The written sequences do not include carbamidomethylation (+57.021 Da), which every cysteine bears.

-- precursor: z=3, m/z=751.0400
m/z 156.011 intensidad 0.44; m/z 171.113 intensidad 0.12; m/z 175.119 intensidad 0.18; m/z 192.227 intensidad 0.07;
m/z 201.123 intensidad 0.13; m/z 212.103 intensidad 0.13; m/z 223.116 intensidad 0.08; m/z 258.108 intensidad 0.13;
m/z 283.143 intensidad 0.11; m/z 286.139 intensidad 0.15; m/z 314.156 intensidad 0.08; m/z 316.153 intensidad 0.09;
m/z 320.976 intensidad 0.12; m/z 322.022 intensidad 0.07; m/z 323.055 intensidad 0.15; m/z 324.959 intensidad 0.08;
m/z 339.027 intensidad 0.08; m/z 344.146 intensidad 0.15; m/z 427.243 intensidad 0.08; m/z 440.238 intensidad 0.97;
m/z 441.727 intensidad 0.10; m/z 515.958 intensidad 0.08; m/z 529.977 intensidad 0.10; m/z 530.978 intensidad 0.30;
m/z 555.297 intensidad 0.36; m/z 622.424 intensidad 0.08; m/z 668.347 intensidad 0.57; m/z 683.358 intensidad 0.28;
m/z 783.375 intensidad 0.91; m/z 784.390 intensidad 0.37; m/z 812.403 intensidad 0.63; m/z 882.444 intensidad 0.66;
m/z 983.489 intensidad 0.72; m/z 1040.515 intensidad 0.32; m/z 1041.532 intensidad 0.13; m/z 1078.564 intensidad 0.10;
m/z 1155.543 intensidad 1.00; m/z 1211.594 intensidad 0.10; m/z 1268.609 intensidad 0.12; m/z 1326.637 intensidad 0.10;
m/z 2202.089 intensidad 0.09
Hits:
1. [+43.0058]-NRLQQELDDLTVDLDHQR, secure, 99%
PTMs: carbamylation on the N-terminus
Chemical formula: C92H151N31O35
Calculated mass: 2250.0989 Da
Measured neutral mass: 2250.098 Da
Residues whose order the peaks leave open: N1-R2, L14-D15, H16-Q17
Identified fragments: y1 175.119, internal-TV 201.123, internal-QE 258.108, b2 314.156, internal-TVD 316.153, internal-LDD 344.146, b3 427.243, y3 440.238, y7++ 441.727, b4 555.297, y5 668.347, b5 683.358, y6 783.375, b6 812.403, y7 882.444, y8 983.489, b8 1040.515, y9-H2O 1078.564, b9 1155.543, y10 1211.594, b10 1268.609, y11 1326.637

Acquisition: The sample was prepared from Homo sapiens. Experimental condition: material: lung tissue; clinical group: adjacent non-tumor lung; method: label-free LC-MS/MS, Q Exactive, basic reversed-phase fractionation; fraction: bRPLC fraction 11. The sample was digested using trypsin. Fragmentation was carried out by HCD.